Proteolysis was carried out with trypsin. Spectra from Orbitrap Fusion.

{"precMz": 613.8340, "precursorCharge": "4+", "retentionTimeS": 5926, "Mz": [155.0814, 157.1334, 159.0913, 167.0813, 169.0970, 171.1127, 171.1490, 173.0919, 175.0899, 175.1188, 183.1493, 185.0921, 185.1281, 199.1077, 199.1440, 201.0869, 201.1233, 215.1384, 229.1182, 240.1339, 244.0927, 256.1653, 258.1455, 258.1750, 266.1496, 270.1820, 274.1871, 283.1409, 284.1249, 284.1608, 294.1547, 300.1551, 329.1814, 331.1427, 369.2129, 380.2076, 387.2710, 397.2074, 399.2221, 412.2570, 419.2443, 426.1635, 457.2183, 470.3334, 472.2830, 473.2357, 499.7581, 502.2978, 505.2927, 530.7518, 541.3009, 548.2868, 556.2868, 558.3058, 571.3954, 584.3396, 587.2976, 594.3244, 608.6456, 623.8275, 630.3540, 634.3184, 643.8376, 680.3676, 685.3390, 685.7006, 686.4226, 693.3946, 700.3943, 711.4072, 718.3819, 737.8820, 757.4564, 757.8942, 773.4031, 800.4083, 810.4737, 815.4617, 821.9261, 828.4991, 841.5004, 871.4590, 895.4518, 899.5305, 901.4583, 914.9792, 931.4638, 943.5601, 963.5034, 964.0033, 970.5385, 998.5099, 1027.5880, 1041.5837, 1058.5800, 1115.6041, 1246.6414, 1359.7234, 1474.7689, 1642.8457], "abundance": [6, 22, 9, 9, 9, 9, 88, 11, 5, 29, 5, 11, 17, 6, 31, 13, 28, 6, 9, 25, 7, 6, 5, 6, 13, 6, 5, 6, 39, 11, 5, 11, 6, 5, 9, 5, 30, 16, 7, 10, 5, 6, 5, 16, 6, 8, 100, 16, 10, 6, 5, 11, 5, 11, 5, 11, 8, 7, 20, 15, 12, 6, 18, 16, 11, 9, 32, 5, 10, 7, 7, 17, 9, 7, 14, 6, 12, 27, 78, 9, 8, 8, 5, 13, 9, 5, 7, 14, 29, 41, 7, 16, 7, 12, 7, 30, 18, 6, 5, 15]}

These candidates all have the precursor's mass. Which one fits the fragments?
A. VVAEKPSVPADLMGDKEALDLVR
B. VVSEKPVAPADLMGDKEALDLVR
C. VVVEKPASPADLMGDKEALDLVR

VVAEKPSVPADLMGDKEALDLVR, option A. Number of matched b and y ions: 29 for A, 23 for B and 23 for C.

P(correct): 0.99
Annotated peaks: internal-PS-H2O 167.08; internal-PA 169.10; internal-VA 171.11; a(2) 171.15; internal-AE-CO 173.09; y(1) 175.12; internal-PS 185.09; b(2) 199.14; internal-AE 201.09; internal-DL-CO 201.12; internal-DL 229.12; internal-EK-H2O 240.13; internal-EK 258.15; internal-PSV-H2O 266.15; b(3) 270.18; y(2) 274.19; internal-PAD 284.12; internal-PSV 284.16; internal-VAE 300.16; internal-AEK 329.18; y(3) 387.27; internal-PADL 397.21; b(4) 399.22; internal-KPSV 412.26; y(8)^2+ 472.28; y(4) 502.30; y(15)^3+ 548.29; y(10)^2+ 558.31; y(11)^2+ 623.83; y(12)^2+ 680.37; y(6) 686.42; b(7)-H2O 693.39; b(7) 711.41; y(13)^2+ 737.88; y(14)^2+ 773.40; b(8) 810.47; y(7) 815.46; y(15)^2+ 821.93; y(16)^2+ 871.46; y(17)^2+ 914.98; y(8) 943.56; y(18)^2+ 963.50; y(18)^2+ M+1 964.00; y(9) 1058.58; y(10) 1115.60; y(11) 1246.64; y(12) 1359.72; y(13) 1474.77; y(15) 1642.85
Likely interfering peptide: ALAEEELPLLK, charge 2, m/z 613.35; its peaks: b(2) 185.13; b(3) 256.17; y(4) 470.33; y(7) 841.50; y(8) 970.54; y(9) 1041.58